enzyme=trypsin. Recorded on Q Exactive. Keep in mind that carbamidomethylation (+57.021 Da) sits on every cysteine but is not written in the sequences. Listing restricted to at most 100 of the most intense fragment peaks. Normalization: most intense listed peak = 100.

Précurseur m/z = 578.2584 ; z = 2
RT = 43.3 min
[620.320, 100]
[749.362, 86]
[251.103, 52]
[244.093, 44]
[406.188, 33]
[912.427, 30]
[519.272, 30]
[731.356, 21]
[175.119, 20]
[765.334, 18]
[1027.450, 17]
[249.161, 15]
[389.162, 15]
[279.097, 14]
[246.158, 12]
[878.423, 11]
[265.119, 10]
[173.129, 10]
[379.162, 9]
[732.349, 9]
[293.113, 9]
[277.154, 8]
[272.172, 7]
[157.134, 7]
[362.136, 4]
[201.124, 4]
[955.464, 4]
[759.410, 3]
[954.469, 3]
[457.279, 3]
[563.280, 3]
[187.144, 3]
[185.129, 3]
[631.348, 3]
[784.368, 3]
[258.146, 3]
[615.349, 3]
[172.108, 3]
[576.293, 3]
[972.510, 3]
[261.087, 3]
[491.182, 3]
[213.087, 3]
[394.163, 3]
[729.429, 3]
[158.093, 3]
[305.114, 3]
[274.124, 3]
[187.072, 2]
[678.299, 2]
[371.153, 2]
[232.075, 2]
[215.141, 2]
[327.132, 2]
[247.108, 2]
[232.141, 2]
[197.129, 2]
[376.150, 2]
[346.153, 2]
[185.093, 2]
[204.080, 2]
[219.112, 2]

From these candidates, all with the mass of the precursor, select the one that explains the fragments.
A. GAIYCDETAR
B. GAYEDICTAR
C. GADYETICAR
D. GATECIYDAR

Option C.

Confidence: firm, 99%
Matched peaks: y1-NH3 158.093, y1 175.119, internal-AD 187.072, internal-TI-CO 187.144, internal-TI-H2O 197.129, internal-CA-CO 204.080, internal-TI 215.141, internal-CA 232.075, b3 244.093, y2 246.158, internal-DY-CO 251.103, internal-YE-CO 265.119, internal-IC 274.124, internal-DY 279.097, internal-YE 293.113, internal-YET-H2O 376.150, y3-NH3 389.162, internal-YET 394.163, y3 406.188, y4 519.272, y5 620.320, y6-H2O 731.356, y6 749.362, y7 912.427, y8 1027.450